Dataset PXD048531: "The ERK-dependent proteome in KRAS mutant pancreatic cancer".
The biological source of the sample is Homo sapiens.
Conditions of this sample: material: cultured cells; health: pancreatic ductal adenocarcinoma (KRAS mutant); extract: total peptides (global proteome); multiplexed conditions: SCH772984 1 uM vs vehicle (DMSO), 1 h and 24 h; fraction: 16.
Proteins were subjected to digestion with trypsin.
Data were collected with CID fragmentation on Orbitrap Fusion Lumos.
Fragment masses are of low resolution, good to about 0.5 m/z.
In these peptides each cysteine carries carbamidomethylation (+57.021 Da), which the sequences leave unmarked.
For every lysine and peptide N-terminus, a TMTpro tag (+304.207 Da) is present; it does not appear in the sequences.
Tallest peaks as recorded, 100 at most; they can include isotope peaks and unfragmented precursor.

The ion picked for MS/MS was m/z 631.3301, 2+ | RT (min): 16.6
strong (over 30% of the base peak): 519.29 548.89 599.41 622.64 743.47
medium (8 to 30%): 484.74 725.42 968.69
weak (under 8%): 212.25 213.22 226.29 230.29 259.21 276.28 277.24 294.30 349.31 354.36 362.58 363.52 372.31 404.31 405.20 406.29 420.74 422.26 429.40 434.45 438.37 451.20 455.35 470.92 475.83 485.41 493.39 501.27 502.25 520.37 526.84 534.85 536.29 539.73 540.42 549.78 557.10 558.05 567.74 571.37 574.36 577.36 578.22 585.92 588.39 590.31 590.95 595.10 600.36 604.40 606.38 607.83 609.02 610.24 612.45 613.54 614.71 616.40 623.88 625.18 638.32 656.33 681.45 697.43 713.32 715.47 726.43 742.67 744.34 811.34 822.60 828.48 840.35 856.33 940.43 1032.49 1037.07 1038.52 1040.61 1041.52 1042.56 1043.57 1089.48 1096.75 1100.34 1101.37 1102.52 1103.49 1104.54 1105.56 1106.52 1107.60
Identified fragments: 294.30 y2, 519.29 y4, 606.38 b3, 968.69 b6, 484.74 b6^2, 548.89 b7^2, 276.28 y2-18, 277.24 y2-17, 502.25 y4-17, 715.47 a4, 725.42 b4-18 or y6-18, 743.47 y6 or b4, 622.64 prec-18^2, 520.37 y4 13C
Sequences that fit:
1. TLSHPQQM(ox) 99%
Modified residues: oxidation on M8
Theoretical neutral mass: 1260.6457 Da
Error: -0.1 ppm
Explained intensity: 56%
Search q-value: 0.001
Protein: Talin-1 (TLN1, Q9Y490)
Position in protein: 1752-1759
Species: Homo sapiens
Precursor neutral mass: 1260.646 Da
Termini: one end was not made by the enzyme
Order not fixed by the main ion series: T1-S3, P5-Q6